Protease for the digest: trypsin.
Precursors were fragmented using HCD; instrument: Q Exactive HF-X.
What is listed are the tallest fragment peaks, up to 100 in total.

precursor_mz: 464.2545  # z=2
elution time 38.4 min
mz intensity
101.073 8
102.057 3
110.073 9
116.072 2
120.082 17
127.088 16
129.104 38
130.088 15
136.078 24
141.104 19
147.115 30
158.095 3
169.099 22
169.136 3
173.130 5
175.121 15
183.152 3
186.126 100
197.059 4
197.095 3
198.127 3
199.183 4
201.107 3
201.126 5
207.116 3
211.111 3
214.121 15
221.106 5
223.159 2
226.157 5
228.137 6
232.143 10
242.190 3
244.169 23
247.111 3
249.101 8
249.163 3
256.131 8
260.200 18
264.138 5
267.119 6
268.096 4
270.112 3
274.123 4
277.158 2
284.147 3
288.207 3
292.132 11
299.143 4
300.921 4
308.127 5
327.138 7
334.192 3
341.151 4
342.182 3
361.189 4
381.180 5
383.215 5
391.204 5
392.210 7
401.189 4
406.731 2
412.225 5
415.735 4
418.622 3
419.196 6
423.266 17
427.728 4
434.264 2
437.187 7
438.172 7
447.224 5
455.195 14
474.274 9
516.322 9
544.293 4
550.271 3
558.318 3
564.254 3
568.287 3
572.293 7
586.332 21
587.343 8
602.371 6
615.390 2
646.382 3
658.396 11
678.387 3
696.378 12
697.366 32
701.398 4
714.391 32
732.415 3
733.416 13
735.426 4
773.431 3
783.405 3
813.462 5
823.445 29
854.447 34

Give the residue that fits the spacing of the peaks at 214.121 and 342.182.
The difference is 128.061, which corresponds to glutamine (Q), residue mass 128.059.

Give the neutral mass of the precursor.
M = (m/z − 1.00728) × 2 = 926.494 Da.

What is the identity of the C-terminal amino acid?
Lysine (K).

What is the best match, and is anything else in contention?
#1 NVQYYLK	0.99

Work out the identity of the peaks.
101.07 imm(Q), 129.10 y1-H2O, 130.09 y1-NH3, 136.08 imm(Y), 147.12 y1, 186.13 a2, 197.10 b2-NH3, 214.12 b2, 242.19 y2-H2O, 260.20 y2, 342.18 b3, 391.20 internal VQY, 423.27 y3, 455.20 internal QYY, 568.29 internal QYYL, 586.33 y4, 697.37 y5-NH3, 714.39 y5, 813.46 y6

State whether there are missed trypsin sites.
None.

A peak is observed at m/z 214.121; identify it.
The signal at m/z 214.121 is annotated b2: the first 2 residues (NV), charge 1+.

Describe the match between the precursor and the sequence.
Error +8.9 ppm vs. calculated m/z 464.2504.

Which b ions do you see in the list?
b2 and b3.